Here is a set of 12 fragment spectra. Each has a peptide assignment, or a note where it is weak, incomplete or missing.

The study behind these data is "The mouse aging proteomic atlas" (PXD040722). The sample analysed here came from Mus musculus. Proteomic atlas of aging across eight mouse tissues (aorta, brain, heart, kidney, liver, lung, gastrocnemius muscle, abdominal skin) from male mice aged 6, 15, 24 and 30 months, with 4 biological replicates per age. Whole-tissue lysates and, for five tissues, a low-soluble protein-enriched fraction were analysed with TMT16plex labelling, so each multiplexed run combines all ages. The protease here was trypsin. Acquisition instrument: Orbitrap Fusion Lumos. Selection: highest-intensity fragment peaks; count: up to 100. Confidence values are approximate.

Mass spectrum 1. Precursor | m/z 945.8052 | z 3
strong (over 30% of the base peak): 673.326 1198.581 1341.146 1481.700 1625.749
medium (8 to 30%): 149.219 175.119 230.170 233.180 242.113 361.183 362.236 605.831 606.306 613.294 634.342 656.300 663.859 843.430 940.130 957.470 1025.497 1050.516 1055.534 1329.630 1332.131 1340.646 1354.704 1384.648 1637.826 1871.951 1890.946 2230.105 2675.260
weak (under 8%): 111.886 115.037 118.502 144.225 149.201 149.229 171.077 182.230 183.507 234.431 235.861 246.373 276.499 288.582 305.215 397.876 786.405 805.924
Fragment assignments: y1 +R 175.119, y3 +GE 361.183, y7 673.326, y8 +L 786.405, y9 +G 843.430, y10 +N 957.470, y13 +P[Oxidation]GA 1198.581, y15 +GE 1384.648, y16 +P 1481.700, y18 +GS 1625.749, y21 +GK[TMTpro]D 2230.105, b1 +[TMTpro]-G 362.236, b3 +ED 606.306, b6(2+) +GK[TMTpro]D 605.831, b7(2+) +G 634.342, b8 +S 1354.704, b11 +PGE 1637.826, b16(2+) 1025.497, y7-NH3 656.300, precursor-NH3(3+) 940.130, int. P[Oxidation]G 171.077, int. GSP 242.113, cleaved tag 305.215
First choice: [TMTpro]-GEDGK[TMTpro]DGSPGEP[Oxidation]GANGLP[Oxidation]GAAGER (fair, 70%) or other (speculative, 30%)
Observed mass: 2834.394 Da

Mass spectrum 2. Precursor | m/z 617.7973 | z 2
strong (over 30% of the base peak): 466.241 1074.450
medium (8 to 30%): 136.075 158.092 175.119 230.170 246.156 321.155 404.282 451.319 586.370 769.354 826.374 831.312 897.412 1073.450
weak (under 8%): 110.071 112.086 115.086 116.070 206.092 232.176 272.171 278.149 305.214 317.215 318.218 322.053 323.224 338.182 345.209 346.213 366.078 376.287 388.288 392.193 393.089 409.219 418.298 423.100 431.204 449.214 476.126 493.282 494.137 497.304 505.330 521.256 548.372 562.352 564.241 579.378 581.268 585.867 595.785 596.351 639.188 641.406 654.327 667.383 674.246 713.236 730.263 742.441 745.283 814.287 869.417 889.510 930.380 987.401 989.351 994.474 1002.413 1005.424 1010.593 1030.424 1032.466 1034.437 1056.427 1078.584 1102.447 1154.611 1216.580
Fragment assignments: y1 +R 175.119, y2 +Y 338.182, y3 +A 409.219, y4 +G 466.241, y5 +D 581.268, y6 +C[+45.9877] 730.263, y7 +T 831.312, b1 +[+304.2071]-V 404.282, b2 +T 505.330, b3 +C[+45.9877] 654.327, b4 +D 769.354, b5 +G 826.374, b6 +A 897.412, y1-NH3 158.092, y2-NH3 321.155, y3-NH3 392.193, y4-NH3 449.214, y5-NH3 564.241, y6-NH3 713.236, y7-NH3 814.287, a1 376.287, a6 869.417, int. C[+45.9877]DG 322.053, int. TC[+45.9877]D 366.078, int. C[+45.9877]DGA 393.089, int. TC[+45.9877]DG 423.100, immonium R-NH3 112.086, immonium Y 136.075, cleaved tag 305.214
First choice: [+304.2071]-VTC[+45.9877]DGAYR (good, 90%)
Observed mass: 1233.580 Da

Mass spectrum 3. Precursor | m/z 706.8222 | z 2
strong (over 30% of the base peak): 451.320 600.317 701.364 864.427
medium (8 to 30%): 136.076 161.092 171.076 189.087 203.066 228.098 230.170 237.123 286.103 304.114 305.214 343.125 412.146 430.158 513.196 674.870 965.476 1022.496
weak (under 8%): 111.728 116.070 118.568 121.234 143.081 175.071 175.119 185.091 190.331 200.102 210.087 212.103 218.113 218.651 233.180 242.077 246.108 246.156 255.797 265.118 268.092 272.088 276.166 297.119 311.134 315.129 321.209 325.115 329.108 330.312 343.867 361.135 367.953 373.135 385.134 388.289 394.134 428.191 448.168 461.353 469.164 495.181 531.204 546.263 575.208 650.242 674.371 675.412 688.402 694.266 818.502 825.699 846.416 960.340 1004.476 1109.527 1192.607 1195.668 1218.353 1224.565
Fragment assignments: y1 +K[+304.2071] 451.320, y2 +C[+45.9877] 600.317, y3 +T 701.364, y4 +Y 864.427, y5 +T 965.476, y6 +G 1022.496, y7 +S 1109.527, y8 +D 1224.565, b2 +TS 189.087, b3 +D 304.114, b5 +SG 448.168, y4-H2O 846.416, y7-H2O(2+) 546.263, b2-H2O 171.076, b3-H2O 286.103, b4-H2O 373.135, b5-H2O 430.158, b6-H2O 531.204, b7-H2O 694.266, a2 161.092, int. SD-CO 175.071, int. SD 203.066, int. SGT-H2O 228.098, int. TY-CO 237.123, int. SGT 246.108, int. TY 265.118, int. DSGT 361.135, immonium Y 136.076, cleaved tag 305.214
First choice: TSDSGTYTC[+45.9877]K[+304.2071] (good, 90%)
Observed mass: 1411.630 Da

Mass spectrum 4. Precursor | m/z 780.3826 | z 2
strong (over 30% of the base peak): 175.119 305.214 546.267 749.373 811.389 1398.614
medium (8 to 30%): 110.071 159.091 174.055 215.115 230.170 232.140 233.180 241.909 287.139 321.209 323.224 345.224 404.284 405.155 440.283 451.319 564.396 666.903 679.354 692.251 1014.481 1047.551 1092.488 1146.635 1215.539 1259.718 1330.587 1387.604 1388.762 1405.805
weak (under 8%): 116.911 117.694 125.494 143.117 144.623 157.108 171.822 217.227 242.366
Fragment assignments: y1 +R 175.119, y2 +G 232.140, y3 +I 345.224, y5 +WW[Dioxidation] 749.373, y8 +NND 1092.488, b4 811.389, b6 +WW[Dioxidation] 1215.539, y1-H2O 157.108, y2-NH3 215.115, y4-NH3 546.267, a1 440.283, int. WW[Dioxidation] 405.155, immonium W 159.091, cleaved tag 305.214
First choice: [TMTpro]-YNNDWW[Dioxidation]IGR (tentative, 60%) or [TMTpro]-YNNDW[Dioxidation]WIGR (speculative, 30%)
The peaks do not settle the modification site.
Observed mass: 1558.751 Da

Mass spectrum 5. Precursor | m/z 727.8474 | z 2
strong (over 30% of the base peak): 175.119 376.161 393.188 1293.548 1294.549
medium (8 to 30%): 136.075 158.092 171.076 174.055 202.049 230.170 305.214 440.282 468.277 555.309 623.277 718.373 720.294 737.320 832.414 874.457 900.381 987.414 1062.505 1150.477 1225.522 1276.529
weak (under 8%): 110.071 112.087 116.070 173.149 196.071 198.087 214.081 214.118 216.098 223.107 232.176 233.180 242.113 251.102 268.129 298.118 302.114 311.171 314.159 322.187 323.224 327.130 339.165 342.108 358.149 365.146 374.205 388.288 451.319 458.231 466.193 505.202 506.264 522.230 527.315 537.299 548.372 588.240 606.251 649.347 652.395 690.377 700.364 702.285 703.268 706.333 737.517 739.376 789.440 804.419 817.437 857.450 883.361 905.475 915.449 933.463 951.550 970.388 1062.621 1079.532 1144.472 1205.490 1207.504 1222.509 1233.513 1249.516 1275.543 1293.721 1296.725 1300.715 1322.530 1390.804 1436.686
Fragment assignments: y1 +R 175.119, y2 +W[Dioxidation] 393.188, y3 +E 522.230, y4 +T 623.277, y5 +N 737.320, y6 +Y 900.381, y7 +S 987.414, b1 +[TMTpro]-Y 468.277, b2 +S 555.309, b3 +Y 718.373, b4 +N 832.414, b5 +T 933.463, b6 +E 1062.505, y1-NH3 158.092, y2-NH3 376.161, y3-NH3 505.202, y4-NH3 606.251, y5-NH3 720.294, y6-NH3 883.361, y7-NH3 970.388, b2-H2O 537.299, b3-H2O 700.364, b5-H2O 915.449, a1 440.282, a2 527.315, a3 690.377, a4 804.419, int. NT-H2O 198.087, int. NT 216.098, int. SY-CO 223.107, int. SY 251.102, int. SYN 365.146, int. SYNT 466.193, immonium R-NH3 112.087, immonium Y 136.075, cleaved tag 305.214
First choice: [TMTpro]-YSYNTEW[Dioxidation]R (good, 90%)
Observed mass: 1453.680 Da

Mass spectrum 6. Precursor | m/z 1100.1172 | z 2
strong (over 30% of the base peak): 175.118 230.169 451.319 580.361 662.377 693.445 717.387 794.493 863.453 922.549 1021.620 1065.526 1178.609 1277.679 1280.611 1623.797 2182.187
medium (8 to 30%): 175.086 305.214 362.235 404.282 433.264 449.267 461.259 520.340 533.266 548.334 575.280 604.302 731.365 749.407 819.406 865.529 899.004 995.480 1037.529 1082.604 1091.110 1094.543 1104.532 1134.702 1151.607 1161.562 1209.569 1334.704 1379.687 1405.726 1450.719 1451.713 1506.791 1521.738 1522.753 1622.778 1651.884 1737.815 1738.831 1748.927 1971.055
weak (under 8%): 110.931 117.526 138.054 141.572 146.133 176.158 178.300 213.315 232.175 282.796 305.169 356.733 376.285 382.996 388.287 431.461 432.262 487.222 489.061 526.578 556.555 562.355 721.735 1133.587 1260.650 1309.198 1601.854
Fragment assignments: y1 +K[TMTpro] 451.319, y2 +E 580.361, y3 +L 693.445, y4 +T 794.493, y5 +A 865.529, y6 +G 922.549, y7 +V 1021.620, y8 +I 1134.702, y12 1651.884, b1 +[TMTpro]-G 362.235, b2 +S 449.267, b3 +V 548.334, b4 +N 662.377, b5 +S 749.407, b6 +N 863.453, b7 +W[Oxidation] 1065.526, b8 +I 1178.609, b9 +V 1277.679, b10 +G 1334.704, b11 +A 1405.726, b12 +T 1506.791, y2-H2O 562.355, b9-NH3 1260.650, b13-H2O 1601.854, a3 520.340, a7 1037.529, precursor-H2O(2+) 1091.110, cleaved tag 305.214
First choice: [TMTpro]-GSVNSNW[Oxidation]IVGATLEK[TMTpro] (good, 90%)
Observed mass: 2198.220 Da

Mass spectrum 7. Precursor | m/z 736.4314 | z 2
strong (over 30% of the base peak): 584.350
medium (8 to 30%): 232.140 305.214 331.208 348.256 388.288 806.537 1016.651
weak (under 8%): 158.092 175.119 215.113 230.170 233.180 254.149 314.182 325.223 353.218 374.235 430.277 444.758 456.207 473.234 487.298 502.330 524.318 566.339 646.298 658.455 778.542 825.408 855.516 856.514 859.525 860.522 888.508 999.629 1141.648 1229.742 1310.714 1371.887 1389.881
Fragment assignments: y1 +R 175.119, y2 +G 232.140, y3 +V 331.208, y4 +V 430.277, y5 +G 487.298, y6 +P 584.350, y7 +K[+304.2071] 1016.651, b1 +[+304.2071]-C[+47.9847] 456.207, b2 +K[+304.2071] 888.508, b5 +PGV 1141.648, y1-NH3 158.092, y2-NH3 215.113, y3-NH3 314.182, y7-NH3 999.629, a2 860.522, int. PGV 254.149, int. PGVV 353.218, cleaved tag 305.214
First choice: [+304.2071]-C[+47.9847]K[+304.2071]PGVVGR (tentative, 40%) or other (tentative, 60%)
Observed mass: 1470.848 Da

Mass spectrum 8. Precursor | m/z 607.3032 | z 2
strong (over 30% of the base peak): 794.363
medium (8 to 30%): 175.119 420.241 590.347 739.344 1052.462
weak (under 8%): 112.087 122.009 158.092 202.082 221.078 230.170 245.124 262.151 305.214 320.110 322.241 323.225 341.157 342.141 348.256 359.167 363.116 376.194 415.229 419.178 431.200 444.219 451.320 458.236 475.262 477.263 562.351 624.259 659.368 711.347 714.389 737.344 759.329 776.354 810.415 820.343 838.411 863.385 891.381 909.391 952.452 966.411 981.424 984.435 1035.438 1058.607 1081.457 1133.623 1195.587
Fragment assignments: y1 +R 175.119, y2 +S 262.151, y3 +N 376.194, y4 +V 475.262, y5 +C[+45.9877] 624.259, y6 +L 737.344, y7 +G 794.363, b1 +[+304.2071]-N[+0.9840] 420.241, b2 +G 477.263, b3 +L 590.347, b4 +C[+45.9877] 739.344, b5 +V 838.411, b6 +N 952.452, y1-NH3 158.092, y2-NH3 245.124, y3-NH3 359.167, y4-NH3 458.236, y7-H2O 776.354, a3 562.351, a4 711.347, a5 810.415, int. NS 202.082, int. GLC[+45.9877] 320.110, int. C[+45.9877]VN 363.116, int. GLC[+45.9877]V 419.178, immonium R-NH3 112.087, cleaved tag 305.214
First choice: [+304.2071]-N[+0.9840]GLC[+45.9877]VNSR (good, 90%)
Observed mass: 1212.592 Da

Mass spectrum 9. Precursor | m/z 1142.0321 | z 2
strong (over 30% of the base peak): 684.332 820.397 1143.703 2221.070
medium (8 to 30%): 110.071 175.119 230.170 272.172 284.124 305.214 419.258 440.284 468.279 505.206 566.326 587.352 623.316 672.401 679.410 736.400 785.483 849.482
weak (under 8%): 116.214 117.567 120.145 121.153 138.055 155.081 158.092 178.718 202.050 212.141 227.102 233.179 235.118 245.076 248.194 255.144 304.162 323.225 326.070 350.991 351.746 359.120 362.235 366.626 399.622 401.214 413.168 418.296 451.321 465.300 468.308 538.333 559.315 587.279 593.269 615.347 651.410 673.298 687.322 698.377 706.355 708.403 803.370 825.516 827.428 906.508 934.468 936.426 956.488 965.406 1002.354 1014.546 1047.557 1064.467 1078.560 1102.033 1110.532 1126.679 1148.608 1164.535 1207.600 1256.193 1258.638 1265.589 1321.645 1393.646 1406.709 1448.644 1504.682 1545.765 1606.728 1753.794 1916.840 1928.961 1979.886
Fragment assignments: y1 +R 175.119, y2 +E 304.162, y4 +AW[Dioxidation] 593.269, y5 +L 706.355, y6 +N 820.397, y8 +ED 1064.467, b1 +[TMTpro]-Y 468.279, b2 +F 615.347, y1-NH3 158.092, y3-NH3 505.206, y6-NH3 803.370, b4-CH4SO 827.428, a1 440.284, a2 587.352, int. EDN 359.120, cleaved tag 305.214
First choice: [TMTpro]-YFM[Oxidation]EQTVEDNLAW[Dioxidation]ER (good, 90%)
Observed mass: 2282.050 Da

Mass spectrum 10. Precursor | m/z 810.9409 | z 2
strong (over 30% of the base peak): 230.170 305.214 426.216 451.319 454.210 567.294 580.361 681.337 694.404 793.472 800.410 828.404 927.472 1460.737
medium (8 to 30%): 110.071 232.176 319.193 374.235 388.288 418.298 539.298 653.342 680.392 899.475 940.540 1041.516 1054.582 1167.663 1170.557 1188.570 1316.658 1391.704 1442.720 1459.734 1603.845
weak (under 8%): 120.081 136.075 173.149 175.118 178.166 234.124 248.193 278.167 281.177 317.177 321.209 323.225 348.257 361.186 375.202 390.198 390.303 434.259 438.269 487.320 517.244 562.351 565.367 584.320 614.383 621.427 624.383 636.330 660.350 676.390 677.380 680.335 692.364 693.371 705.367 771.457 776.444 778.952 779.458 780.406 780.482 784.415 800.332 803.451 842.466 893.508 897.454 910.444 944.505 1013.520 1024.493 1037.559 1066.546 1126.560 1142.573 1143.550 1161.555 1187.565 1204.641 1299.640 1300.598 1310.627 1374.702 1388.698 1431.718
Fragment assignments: y1 +K[+304.2071] 451.319, y2 +E 580.361, y3 +N 694.404, y4 +V 793.472, y5 +F 940.540, y6 +N 1054.582, y7 +I 1167.663, b1 +[+304.2071]-C[+45.9877] 454.210, b2 +I 567.294, b3 +N 681.337, b4 +F 828.404, b5 +V 927.472, b6 +N 1041.516, b7 +E 1170.557, y2-H2O 562.351, y3-H2O 676.390, y3-NH3 677.380, y4-NH3 776.444, y6-NH3 1037.559, b5-NH3 910.444, b6-NH3 1024.493, a1 426.216, a2 539.298, a3 653.342, a4 800.410, a5 899.475, a6 1013.520, int. NFV 361.186, int. INF 375.202, immonium F 120.081, cleaved tag 305.214
First choice: [+304.2071]-C[+45.9877]INFVNEK[+304.2071] (good, 90%)
Observed mass: 1619.867 Da

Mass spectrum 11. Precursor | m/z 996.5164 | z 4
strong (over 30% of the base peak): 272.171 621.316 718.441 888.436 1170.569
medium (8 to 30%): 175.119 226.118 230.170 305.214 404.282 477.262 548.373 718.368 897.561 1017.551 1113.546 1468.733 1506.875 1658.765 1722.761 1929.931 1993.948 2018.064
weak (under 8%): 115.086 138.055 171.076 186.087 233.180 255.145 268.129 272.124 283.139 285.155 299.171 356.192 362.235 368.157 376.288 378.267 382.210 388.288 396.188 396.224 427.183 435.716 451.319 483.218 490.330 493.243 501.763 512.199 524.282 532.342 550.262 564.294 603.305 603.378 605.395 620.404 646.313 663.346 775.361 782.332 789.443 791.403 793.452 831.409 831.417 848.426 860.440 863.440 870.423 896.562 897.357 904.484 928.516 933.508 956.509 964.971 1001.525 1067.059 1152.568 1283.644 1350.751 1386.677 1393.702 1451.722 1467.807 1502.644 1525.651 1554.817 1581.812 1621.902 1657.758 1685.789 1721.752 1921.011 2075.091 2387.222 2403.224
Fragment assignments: y1 +K[TMTpro] 451.319, y2 +P 548.373, y3 +G 605.395, y4 +P[Oxidation] 718.441, y7 +P[Oxidation]GE 1017.551, y9 +GK[TMTpro] 1506.875, b1 +[TMTpro]-G 362.235, b2 +D 477.262, b3 +S 564.294, b4 +G 621.316, b5 +P 718.368, b6 +P[Oxidation] 831.417, b7 +G 888.436, b9 +PQ 1113.546, b10 +G 1170.569, b11 +L 1283.644, b13 +QG 1468.733, b14 +I 1581.812, b4-H2O 603.305, b7-H2O 870.423, b10-H2O 1152.568, b12-H2O 1393.702, a7 860.440, int. GPP[Oxidation] 268.129, int. P[Oxidation]GT 272.124, int. GPQ 283.139, int. QGL 299.171, int. GLQG 356.192, int. P[Oxidation]GPQ 396.188, int. PQGL 396.224, int. P[Oxidation]GTGGP 483.218, int. PP[Oxidation]GPQ 493.243, int. PQGLQ 524.282, int. PP[Oxidation]GPQG 550.262, int. GK[TMTpro]P[Oxidation] 603.378, cleaved tag 305.214
First choice: [TMTpro]-GDSGPP[Oxidation]GPQGLQGIP[Oxidation]GTGGPP[Oxidation]GENGK[TMTpro]P[Oxidation]GEP[Oxidation]GPK[TMTpro] (fair, 65%) or other (speculative, 35%)
Observed mass: 3982.036 Da

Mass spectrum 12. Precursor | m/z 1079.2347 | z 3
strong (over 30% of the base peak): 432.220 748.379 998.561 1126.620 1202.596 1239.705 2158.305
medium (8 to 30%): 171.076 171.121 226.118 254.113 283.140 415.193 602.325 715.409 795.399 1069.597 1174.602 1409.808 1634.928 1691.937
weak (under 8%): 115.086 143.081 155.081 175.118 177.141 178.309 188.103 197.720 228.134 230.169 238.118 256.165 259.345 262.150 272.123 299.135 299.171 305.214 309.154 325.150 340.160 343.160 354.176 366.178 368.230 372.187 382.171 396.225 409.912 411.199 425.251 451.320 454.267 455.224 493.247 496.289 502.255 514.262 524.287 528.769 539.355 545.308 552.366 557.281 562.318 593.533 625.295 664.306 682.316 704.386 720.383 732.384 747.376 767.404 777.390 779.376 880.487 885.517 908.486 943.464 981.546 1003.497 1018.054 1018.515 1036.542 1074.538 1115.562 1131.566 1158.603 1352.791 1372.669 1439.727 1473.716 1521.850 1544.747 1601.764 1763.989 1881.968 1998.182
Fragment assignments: y1 +R 175.118, y2 +S 262.150, y4 +P[Oxidation]G 432.220, y5 +L 545.308, y6 +G 602.325, y7 +L 715.409, y9 +GI 885.517, y10 +P[Oxidation] 998.561, y11 +A 1069.597, y12 +G 1126.620, y13 +L 1239.705, y14 +L 1352.791, y15 +G 1409.808, y17 +PQ 1634.928, y18 +G 1691.937, b3 +[TMTpro]-GP[Oxidation]S 562.318, b5 +GE 748.379, b8 +PGT 1003.497, b9 +A 1074.538, b10 +G 1131.566, b11 +A 1202.596, b13 +P[Oxidation]G 1372.669, b14 +T 1473.716, b15 +A 1544.747, b16 +G 1601.764, y4-NH3 415.193, y10-NH3 981.546, a5 720.383, a11 1174.602, int. P[Oxidation]G-CO 143.081, int. PG 155.081, int. P[Oxidation]G 171.076, int. PQ 226.118, int. P[Oxidation]GT-H2O 254.113, int. P[Oxidation]GT 272.123, int. GPQ 283.140, int. GAP[Oxidation]G 299.135, int. QGL 299.171, int. GPQG 340.160, int. AP[Oxidation]GT 343.160, int. AGPQ 354.176, int. PQGL 396.225, int. P[Oxidation]GILG 454.267, int. PGTAGA 455.224, cleaved tag 305.214
First choice: [TMTpro]-GP[Oxidation]SGEPGTAGAP[Oxidation]GTAGPQGLLGAP[Oxidation]GILGLP[Oxidation]GSR (tentative, 55%) or [TMTpro]-GPSGEP[Oxidation]GTAGAP[Oxidation]GTAGPQGLLGAP[Oxidation]GILGLP[Oxidation]GSR (speculative, 20%) or other (speculative, 25%)
The peaks do not settle the modification site.
Observed mass: 3234.682 Da